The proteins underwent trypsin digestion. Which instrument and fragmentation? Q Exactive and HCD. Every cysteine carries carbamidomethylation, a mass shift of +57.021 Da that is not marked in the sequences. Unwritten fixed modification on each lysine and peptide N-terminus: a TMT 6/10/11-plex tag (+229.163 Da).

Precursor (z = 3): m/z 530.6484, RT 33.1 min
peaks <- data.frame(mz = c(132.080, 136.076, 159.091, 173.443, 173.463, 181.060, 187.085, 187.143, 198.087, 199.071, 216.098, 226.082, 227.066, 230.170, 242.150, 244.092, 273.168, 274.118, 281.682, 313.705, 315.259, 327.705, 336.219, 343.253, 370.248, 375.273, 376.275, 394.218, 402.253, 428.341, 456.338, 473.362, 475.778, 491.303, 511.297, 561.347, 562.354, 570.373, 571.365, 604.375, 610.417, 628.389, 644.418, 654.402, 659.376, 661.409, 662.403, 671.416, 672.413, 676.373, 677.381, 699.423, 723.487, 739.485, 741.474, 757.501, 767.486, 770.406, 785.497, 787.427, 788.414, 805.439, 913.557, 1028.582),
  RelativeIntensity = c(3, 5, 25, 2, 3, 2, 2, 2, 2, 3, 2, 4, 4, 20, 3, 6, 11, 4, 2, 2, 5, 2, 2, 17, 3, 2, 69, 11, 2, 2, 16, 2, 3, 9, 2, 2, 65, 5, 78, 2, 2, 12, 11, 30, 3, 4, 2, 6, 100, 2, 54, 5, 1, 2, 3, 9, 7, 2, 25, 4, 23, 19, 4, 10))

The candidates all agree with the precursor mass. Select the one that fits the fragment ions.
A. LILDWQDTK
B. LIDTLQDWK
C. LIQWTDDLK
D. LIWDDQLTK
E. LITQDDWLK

Answer: B (LIDTLQDWK). Count of matched b and y ions: 3 for A, 12 for B, 4 for C, 3 for D and 3 for E.

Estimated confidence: 99%
Peak annotations: 159.091 Imm-W, 216.098 int. QD-CO, 230.170 cleaved tag, 242.150 int. LQ, 244.092 int. QD, 273.168 y2-NH3²⁺, 281.682 y2²⁺, 315.259 a1, 343.253 b1, 376.275 y1, 394.218 y4-H2O²⁺, 428.341 a2, 456.338 b2, 562.354 y2, 571.365 b3, 644.418 a4, 654.402 b4-H2O, 659.376 y3-H2O, 672.413 b4, 677.381 y3, 757.501 a5, 767.486 b5-H2O, 785.497 b5, 787.427 y4-H2O, 788.414 y4-NH3, 805.439 y4, 913.557 b6, 1028.582 b7